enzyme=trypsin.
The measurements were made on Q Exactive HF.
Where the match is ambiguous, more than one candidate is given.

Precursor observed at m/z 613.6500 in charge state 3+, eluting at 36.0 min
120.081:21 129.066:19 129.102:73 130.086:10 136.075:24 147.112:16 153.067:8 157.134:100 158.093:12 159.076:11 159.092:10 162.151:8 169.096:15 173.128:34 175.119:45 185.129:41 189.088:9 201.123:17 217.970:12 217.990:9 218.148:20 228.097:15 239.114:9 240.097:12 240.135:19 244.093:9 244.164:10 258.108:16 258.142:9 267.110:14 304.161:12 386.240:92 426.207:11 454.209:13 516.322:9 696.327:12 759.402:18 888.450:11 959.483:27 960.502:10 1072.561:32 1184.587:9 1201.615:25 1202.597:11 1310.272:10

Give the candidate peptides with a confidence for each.
ALASSAHELAENENVKR
Estimated confidence: 99%

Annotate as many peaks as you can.
157.134: a2+
158.093: y1-NH3+
175.119: y1+
185.129: b2+
516.322: y4+
759.402: y6+
888.450: y7+
959.483: y8+
1072.561: y9+
1184.587: y10-NH3+
1201.615: y10+

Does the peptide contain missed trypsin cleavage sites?
No cut occurred after K16, so the count is 1.